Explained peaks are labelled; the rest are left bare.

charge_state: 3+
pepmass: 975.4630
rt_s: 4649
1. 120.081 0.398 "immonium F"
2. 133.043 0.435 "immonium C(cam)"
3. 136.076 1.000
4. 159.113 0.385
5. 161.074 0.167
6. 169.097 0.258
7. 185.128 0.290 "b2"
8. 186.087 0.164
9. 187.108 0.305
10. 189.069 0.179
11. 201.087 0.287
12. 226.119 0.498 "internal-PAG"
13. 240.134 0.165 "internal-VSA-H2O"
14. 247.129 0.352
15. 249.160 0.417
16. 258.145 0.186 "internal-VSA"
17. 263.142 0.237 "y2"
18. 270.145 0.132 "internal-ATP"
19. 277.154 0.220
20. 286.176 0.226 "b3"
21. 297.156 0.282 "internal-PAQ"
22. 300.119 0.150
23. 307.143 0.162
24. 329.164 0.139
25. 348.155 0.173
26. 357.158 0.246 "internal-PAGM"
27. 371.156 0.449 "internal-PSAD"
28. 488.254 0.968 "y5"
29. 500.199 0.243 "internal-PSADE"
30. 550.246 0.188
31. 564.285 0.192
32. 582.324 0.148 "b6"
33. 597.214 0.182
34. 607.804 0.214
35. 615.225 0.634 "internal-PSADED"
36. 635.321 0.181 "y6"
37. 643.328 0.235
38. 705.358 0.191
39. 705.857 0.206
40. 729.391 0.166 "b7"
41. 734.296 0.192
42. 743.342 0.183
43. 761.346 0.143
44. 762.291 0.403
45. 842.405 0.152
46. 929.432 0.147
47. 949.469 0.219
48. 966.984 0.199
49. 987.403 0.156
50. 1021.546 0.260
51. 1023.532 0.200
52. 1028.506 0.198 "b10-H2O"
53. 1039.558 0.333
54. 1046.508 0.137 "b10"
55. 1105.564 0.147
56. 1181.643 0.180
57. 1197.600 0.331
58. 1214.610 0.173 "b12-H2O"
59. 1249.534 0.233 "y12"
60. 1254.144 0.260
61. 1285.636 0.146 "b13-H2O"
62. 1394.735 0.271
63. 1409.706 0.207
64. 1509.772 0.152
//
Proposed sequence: LATPAQFSETVSAVC[Carbamidomethyl]LPSADEDFPAGML (fairly high)
Modifications: carbamidomethylation on C15
Calculated mass: 2923.3620 Da
Error: +1.8 ppm
Intensity explained: 41%
Bonds covered: 9 of 27
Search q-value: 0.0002
Organism: Bos taurus
Measured neutral mass: 2923.367 Da
Cleavage: one end was not made by the enzyme
Stretches of unproven order: L1-A2, P4-Q6, S8-T10, V11-L16, P17-D22, P24-G26, M27-L28

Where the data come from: The protease here was trypsin. Instrument: Orbitrap Exploris 480 (fragmentation by HCD).